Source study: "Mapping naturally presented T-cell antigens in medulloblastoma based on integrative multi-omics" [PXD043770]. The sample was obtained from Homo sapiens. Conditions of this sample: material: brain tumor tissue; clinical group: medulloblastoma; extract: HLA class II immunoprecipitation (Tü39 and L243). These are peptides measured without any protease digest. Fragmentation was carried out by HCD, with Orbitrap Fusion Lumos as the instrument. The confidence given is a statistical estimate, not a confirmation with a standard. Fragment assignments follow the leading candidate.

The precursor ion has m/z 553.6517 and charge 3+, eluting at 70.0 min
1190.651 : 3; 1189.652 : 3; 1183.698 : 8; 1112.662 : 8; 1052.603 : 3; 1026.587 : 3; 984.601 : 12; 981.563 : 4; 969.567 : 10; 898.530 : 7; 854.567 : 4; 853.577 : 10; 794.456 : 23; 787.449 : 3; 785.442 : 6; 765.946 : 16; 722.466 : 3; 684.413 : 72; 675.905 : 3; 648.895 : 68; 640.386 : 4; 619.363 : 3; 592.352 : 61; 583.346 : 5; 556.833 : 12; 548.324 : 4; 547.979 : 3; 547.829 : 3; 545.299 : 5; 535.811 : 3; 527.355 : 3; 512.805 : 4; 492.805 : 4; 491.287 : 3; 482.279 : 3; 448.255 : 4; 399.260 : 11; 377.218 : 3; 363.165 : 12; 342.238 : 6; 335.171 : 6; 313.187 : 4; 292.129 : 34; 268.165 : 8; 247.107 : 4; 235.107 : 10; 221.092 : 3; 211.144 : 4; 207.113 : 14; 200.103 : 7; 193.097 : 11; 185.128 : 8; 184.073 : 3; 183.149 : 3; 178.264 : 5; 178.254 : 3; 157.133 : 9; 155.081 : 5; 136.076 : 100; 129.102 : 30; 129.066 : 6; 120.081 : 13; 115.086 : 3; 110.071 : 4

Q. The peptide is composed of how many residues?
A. Peptide length = 16 residues.

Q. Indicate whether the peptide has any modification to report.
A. No, none to report.

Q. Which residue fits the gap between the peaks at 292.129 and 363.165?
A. Gap of 71.036 observed, consistent with residue mass 71.037 for alanine (A).

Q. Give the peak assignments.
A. 129.066 = b2, 136.076 = immonium Y, 155.081 = int. GP, 157.133 = int. AL-CO, 183.149 = int. PL-CO, 185.128 = int. AL, 193.097 = int. GY-CO, 200.103 = int. AQ, 207.113 = int. YA-CO, 211.144 = int. PL, 221.092 = int. GY, 235.107 = int. YA, 268.165 = int. GPL, 292.129 = b3, 313.187 = int. LAQ, 335.171 = a4, 342.238 = y3, 363.165 = b4, 399.260 = y4, 492.805 = y9²⁺, 527.355 = y5, 547.979 = prec-NH3³⁺, 548.324 = y10-NH3²⁺, 556.833 = y10²⁺, 592.352 = y11²⁺, 640.386 = y12-NH3²⁺, 648.895 = y12²⁺, 675.905 = y13-NH3²⁺, 684.413 = y13²⁺, 765.946 = y14²⁺, 794.456 = y15²⁺, 984.601 = y9, 1112.662 = y10, 1183.698 = y11

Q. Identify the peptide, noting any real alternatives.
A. AGYALAQMGRLKGPLL (99%)

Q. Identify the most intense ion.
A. The ion at m/z 136.076 is immonium Y, corresponding to the immonium ion of tyrosine.